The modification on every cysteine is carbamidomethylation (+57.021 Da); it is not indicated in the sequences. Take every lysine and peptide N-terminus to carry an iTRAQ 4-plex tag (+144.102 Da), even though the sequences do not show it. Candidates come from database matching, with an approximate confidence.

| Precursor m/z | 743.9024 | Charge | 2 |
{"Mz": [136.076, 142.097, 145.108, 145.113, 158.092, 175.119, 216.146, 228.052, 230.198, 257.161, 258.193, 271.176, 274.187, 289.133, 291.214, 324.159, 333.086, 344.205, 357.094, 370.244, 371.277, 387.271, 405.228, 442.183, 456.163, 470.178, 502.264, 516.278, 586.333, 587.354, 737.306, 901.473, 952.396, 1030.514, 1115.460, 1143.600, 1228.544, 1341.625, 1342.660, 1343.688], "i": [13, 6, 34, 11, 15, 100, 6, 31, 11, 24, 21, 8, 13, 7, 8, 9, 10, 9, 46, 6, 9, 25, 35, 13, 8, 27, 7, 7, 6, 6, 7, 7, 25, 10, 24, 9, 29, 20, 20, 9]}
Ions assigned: 145.11 (whole tag), 158.09 (y1-NH3), 175.12 (y1), 216.15 (b1), 257.16 (y2-NH3), 274.19 (y2), 344.21 (b2), 586.33 (b4), 901.47 (y7), 1030.51 (y8), 1143.60 (y9)
Top candidate: AQLEEQLQEVR
Conf.: 99%
Modifications: only the fixed ones
Precursor mass error: -0.4 ppm
Matched intensity: 34%
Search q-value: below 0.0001
Protein match: Epidermal growth factor receptor substrate 15 (Eps15, P42567)
Location: 406-416
Organism: Mus musculus
Neutral mass: 1485.790 Da

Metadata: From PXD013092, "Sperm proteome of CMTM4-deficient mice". Source species: Mus musculus. Conditions of this sample: material: sperm; itraq mix: Cmtm4 knockout and wild type. Digestion enzyme: trypsin. Spectra from Q Exactive.